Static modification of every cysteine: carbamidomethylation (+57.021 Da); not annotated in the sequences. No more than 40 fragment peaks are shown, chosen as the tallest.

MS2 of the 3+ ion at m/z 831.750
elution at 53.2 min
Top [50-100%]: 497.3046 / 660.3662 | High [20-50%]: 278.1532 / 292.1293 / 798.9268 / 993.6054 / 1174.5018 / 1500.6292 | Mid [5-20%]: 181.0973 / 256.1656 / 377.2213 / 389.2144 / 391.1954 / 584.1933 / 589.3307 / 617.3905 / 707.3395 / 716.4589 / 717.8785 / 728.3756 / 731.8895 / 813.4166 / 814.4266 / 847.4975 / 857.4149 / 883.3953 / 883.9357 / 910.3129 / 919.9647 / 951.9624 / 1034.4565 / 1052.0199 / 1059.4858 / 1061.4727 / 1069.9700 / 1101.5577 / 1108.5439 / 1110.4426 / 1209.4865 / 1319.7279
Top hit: YQVSIHESDDPNDPRHLLVMK - 0.90
Modified residues: none
Elemental formula: C108H169N31O35S
Monoisotopic mass: 2492.2118 Da
Bonds covered: 10 of 20
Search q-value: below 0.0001
Measured neutral mass: 2492.228 Da
Ions assigned:
278.1532: y2
292.1293: b2
377.2213: y3
391.1954: b3
497.3046: y8^2+
617.3905: int(PRHLL)
660.3662: y11^2+
716.4589: int(PRHLLV)
717.8785: y12^2+
728.3756: b6
857.4149: b7
951.9624: y16^2+
993.6054: y8
1052.0199: y18^2+
1059.4858: b9
1101.5577: y19^2+
1108.5439: b19^2+
1174.5018: b10
1319.7279: y11
1500.6292: b13

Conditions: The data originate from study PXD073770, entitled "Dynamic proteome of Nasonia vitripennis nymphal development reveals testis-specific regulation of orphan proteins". The sample analysed here came from Nasonia vitripennis. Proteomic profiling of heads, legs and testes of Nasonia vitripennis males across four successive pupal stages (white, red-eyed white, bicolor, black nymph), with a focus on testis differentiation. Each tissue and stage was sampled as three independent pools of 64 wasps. Protease for the digest: trypsin. The data come from Q Exactive HF.